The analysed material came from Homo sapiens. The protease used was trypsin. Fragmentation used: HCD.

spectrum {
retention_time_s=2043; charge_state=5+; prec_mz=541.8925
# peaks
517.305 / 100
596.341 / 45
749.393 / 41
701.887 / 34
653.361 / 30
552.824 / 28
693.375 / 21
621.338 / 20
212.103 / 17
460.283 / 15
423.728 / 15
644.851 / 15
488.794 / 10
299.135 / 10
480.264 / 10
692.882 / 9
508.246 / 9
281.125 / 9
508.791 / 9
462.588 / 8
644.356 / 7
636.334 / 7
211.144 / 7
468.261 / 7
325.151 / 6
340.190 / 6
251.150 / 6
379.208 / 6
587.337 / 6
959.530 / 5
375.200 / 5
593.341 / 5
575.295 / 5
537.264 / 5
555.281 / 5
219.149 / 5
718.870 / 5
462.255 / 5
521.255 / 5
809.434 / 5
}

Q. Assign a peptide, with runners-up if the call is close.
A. GAELHLQPLEGGTPNSAGGPGAHILRR
Match confidence: 99%

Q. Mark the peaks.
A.
m/z 460.283: y8^2+
m/z 488.794: y9^2+ +G
m/z 517.305: y10^2+ +G
m/z 552.824: y11^2+ +A
m/z 596.341: y12^2+ +S
m/z 653.361: y13^2+ +N
m/z 701.887: y14^2+ +P
m/z 468.261: y14^3+
m/z 809.434: y17^2+ +GGT
m/z 621.338: b6
m/z 749.393: b7 +Q
m/z 375.200: b7^2+
m/z 423.728: b8^2+ +P
m/z 959.530: b9 +L
m/z 508.791: y10-NH3^2+
m/z 587.337: y12-H2O^2+
m/z 644.356: y13-H2O^2+
m/z 644.851: y13-NH3^2+
m/z 692.882: y14-H2O^2+
m/z 693.375: y14-NH3^2+
m/z 593.341: a6
m/z 211.144: int. PL
m/z 212.103: int. PN
m/z 251.150: int. LH
m/z 281.125: int. PNS-H2O
m/z 299.135: int. PNS
m/z 379.208: int. HLQ
m/z 555.281: int. PLEGGT

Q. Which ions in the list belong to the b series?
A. b6, b7, b8 and b9.